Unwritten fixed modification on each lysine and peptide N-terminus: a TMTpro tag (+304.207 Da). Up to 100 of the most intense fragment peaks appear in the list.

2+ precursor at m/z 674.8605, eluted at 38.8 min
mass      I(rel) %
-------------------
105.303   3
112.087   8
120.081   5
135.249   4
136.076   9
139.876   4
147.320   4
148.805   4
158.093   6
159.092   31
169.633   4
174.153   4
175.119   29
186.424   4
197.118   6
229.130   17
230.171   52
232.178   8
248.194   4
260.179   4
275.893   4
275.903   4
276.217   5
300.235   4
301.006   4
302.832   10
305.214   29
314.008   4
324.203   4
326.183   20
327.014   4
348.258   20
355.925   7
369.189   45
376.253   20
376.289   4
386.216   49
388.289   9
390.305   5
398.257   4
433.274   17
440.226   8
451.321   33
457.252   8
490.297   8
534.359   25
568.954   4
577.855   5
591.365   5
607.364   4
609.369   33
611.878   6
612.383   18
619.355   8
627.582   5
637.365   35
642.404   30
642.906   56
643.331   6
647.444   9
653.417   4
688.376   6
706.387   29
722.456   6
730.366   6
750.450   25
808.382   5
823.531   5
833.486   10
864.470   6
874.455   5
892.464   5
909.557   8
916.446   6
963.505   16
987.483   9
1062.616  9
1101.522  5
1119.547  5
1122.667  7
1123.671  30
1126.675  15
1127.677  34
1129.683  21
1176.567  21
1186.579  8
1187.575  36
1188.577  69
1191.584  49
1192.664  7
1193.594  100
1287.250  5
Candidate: GAWSWAPGGR
Confidence: 99%
PTMs: only the fixed ones
Formula: C56[13C]7H90N16[15N]2O15
Bonds covered: 7 of 9
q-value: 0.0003
Order not shown by the fragments: P7-G9
Annotation: 386.216: y4, 369.189: y4-NH3, 159.092: imm. W, 175.119: y1, 305.214: cleaved tag, 706.387: b4, 229.130: y5^2, 433.274: b2, 963.505: b6, 987.483: y9, 457.252: y5, 112.087: imm. R-NH3, 619.355: b3, 440.226: y5-NH3, 688.376: b4-H2O, 643.331: y6, 864.470: a5, 730.366: y7, 158.093: y1-NH3, 916.446: y8, 874.455: b5-H2O, 892.464: b5, 591.365: a3

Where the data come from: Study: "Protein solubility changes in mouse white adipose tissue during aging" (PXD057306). This one is from Mus musculus. Experimental condition: run type: fraction series; material: white adipose tissue; fraction: basic pH reverse phase fraction 40. The peptides come from proteins digested with trypsin. These are HCD spectra acquired on Q Exactive HF.